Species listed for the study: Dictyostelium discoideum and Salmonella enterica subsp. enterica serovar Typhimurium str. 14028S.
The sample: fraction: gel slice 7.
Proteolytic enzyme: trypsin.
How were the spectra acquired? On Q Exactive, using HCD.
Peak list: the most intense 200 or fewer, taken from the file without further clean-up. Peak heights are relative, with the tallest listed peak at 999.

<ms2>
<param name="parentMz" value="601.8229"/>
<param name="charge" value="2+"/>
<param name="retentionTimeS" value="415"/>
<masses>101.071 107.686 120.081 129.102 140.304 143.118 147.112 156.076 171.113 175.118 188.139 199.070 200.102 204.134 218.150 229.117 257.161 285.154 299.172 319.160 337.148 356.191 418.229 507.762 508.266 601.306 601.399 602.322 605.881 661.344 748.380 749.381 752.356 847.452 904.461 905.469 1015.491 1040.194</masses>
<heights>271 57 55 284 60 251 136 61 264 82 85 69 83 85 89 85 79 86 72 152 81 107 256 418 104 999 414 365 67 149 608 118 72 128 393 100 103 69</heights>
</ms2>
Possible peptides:
  VAQGVSGSVVD[Carbamidomethyl]K | 75%
Precursor neutral mass: 1201.631 Da
Peak identities: 748.380 is y7, 507.762 is y10-H2O^2, 904.461 is y9, 129.102 is y1-H2O, 101.071 is immonium Q, 171.113 is b2, 418.229 is y3, 143.118 is a2, 319.160 is y2, 661.344 is y6, 147.112 is y1, 847.452 is y8, 749.381 is y7 iso1, 356.191 is b4, 508.266 is y10-H2O^2 iso1, 1015.491 is y10-NH3, 905.469 is y9 iso1, 285.154 is internal-QGV, 200.102 is internal-AQ, 299.172 is b3